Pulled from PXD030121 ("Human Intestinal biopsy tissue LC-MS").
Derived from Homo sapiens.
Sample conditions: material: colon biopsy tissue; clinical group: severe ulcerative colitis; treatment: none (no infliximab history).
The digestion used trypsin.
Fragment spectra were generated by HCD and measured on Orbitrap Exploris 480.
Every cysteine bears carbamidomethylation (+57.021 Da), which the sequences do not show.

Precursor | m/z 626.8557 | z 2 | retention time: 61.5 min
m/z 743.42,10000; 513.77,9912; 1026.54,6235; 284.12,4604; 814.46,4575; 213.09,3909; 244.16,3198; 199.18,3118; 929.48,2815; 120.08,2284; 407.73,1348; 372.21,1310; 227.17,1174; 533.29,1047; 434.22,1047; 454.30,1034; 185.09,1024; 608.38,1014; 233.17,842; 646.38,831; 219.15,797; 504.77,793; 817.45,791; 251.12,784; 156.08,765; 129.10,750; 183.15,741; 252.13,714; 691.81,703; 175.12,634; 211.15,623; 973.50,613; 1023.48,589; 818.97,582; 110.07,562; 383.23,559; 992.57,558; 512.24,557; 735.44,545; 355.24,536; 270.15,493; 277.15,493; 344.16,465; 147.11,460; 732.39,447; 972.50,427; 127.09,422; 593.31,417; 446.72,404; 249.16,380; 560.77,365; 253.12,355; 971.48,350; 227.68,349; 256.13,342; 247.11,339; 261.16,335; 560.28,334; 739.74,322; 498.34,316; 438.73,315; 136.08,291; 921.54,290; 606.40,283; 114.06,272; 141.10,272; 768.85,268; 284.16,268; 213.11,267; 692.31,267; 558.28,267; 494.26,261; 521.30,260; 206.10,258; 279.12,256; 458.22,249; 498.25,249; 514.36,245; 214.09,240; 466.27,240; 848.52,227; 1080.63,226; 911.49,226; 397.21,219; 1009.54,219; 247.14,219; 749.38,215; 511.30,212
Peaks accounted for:
m/z 743.42: y6
m/z 513.77: y9(2+)
m/z 1026.54: y9
m/z 284.12: int PDA
m/z 814.46: y7
m/z 213.09: int PD
m/z 199.18: a2
m/z 929.48: y8
m/z 407.73: y7(2+)
m/z 372.21: y6(2+)
m/z 227.17: b2
m/z 533.29: y4
m/z 434.22: y3
m/z 185.09: int PD-CO
m/z 504.77: y9-H2O(2+)
m/z 183.15: int LP-CO
m/z 175.12: y1
m/z 211.15: int LP
m/z 494.26: int PDAPL
Candidates: {"LLPDAPLVCVR": 0.99}
Mods: only the fixed ones
Formula: C56H97N15O15S
Precursor error: -3.3 ppm
Matched intensity: 62%
Bond coverage: 7 of 10
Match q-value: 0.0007
Source protein: Immunity-related GTPase family Q protein (IRGQ, Q8WZA9)
Taxon: Homo sapiens
Observed mass: 1251.697 Da